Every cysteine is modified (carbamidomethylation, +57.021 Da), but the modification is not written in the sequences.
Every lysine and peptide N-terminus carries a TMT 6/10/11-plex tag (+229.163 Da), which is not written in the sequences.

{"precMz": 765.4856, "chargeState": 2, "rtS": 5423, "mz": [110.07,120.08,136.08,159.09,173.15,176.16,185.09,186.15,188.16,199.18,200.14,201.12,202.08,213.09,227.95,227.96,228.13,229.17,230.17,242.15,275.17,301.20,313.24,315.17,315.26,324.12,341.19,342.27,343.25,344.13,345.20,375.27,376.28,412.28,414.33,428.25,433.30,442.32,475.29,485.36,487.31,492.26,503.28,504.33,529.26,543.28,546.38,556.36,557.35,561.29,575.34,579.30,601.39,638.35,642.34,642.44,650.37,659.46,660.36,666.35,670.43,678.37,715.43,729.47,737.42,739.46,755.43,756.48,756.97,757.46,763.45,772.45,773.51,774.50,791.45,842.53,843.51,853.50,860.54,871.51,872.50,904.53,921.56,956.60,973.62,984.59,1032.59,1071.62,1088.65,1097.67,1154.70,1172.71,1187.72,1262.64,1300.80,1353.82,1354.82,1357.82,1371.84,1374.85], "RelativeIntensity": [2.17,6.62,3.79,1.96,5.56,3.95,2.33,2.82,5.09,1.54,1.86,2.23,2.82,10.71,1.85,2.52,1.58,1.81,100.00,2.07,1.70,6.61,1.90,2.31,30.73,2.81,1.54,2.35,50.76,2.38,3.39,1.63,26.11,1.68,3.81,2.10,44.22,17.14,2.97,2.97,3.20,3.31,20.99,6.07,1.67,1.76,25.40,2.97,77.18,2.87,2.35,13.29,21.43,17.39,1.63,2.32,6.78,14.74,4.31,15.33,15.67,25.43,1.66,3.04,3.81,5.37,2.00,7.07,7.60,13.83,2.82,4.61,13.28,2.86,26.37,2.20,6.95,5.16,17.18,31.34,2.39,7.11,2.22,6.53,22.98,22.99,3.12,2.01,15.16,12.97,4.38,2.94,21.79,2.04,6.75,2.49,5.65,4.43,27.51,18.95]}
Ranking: {"IVDLSNLLGK": "99%"}
Modifications: only the fixed ones
Formula: C64[13C]8H126N14[15N]2O19
Explained intensity: 64%
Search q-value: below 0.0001
Source protein: Ankyrin 2, isoform U (Ank2, M9MRX4)
Measured neutral mass: 1528.957 Da
Stretches of unproven order: none
Identified fragments: y1 at 376.28, y2 at 433.30, y3 at 546.38, y4 at 659.46, y5 at 773.51, y6 at 860.54, y7 at 973.62, y8 at 1088.65, y9 at 1187.72, b1 at 343.25, b2 at 442.32, b3 at 557.35, b4 at 670.43, b5 at 757.46, b6 at 871.51, b7 at 984.59, b8 at 1097.67, b9 at 1154.70, y4-NH3 at 642.44, y6-H2O at 842.53, y6-NH3 at 843.51, y7-NH3 at 956.60, y8-NH3 at 1071.62, b5-H2O at 739.46, b6-H2O at 853.50, a1 at 315.26, a2 at 414.33, a5 at 729.47, prec-H2O++ at 756.48, prec-NH3++ at 756.97, int(NL-CO) at 200.14, int(LS) at 201.12, int(SN) at 202.08, int(NL) at 228.13, int(LSN) at 315.17, int(LSNL) at 428.25, tag ion at 230.17

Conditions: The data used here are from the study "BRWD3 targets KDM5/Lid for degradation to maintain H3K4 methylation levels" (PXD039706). Source organism: Drosophila melanogaster. Recorded for this sample: material: embryos; time: 18-24 h after egg laying; extract: anti-HA immunoprecipitation; mixed conditions: BRWD3-HA IP and Oregon-R control IP, 3 replicates each. Protein digestion was performed with trypsin. MS instrument: Orbitrap Fusion | fragmentation: HCD.